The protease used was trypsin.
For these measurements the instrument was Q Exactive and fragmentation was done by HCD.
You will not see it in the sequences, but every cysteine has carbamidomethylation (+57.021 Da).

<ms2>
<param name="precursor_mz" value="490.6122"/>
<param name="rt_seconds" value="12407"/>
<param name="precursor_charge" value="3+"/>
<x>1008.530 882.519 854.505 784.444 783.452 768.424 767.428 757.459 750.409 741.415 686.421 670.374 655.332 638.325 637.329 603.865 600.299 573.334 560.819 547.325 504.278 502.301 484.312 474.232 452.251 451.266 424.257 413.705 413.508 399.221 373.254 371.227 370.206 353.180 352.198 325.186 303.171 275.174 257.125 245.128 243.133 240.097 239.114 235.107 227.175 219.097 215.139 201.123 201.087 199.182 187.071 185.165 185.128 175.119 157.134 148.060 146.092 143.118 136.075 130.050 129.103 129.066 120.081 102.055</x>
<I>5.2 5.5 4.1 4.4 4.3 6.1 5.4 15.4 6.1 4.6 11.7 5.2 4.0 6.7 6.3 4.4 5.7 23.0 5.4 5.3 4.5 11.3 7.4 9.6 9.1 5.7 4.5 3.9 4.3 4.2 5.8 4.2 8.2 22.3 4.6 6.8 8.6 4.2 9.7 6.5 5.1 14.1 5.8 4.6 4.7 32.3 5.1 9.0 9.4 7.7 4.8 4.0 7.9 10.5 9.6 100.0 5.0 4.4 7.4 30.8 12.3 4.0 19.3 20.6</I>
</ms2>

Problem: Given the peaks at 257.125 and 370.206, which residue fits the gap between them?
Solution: Difference 113.081, in line with leucine or isoleucine (L/I) (residue mass 113.084).

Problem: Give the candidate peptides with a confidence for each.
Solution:
* QQIVGELKELLAE (0.99)

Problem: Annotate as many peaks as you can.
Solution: 148.060 (y(1)), 219.097 (y(2)), 130.050 (y(1)-H2O), 353.180 (b(3)-NH3), 102.055 (immonium E), 240.097 (b(2)-NH3), 257.125 (b(2)), 157.134 (internal LA-CO), 201.087 (y(2)-H2O), 452.251 (b(4)-NH3), 370.206 (b(3)), 185.128 (internal LA), 199.182 (internal LL-CO), 484.312 (internal LKEL), 637.329 (b(6)-H2O), 768.424 (b(7)), 750.409 (b(7)-H2O), 239.114 (b(2)-H2O), 451.266 (b(4)-H2O), 560.819 (b(10)-H2O(2+)), 1008.530 (b(9)-NH3), 243.133 (internal EL), 215.139 (internal EL-CO), 187.071 (internal GE), 227.175 (internal LL), 352.198 (b(3)-H2O), 504.278 (b(9)-H2O(2+)), 371.227 (internal ELK), 399.221 (internal IVGE), 655.332 (b(6))

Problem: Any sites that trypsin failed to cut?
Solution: The missed-cleavage count is 1, with no cut after K8.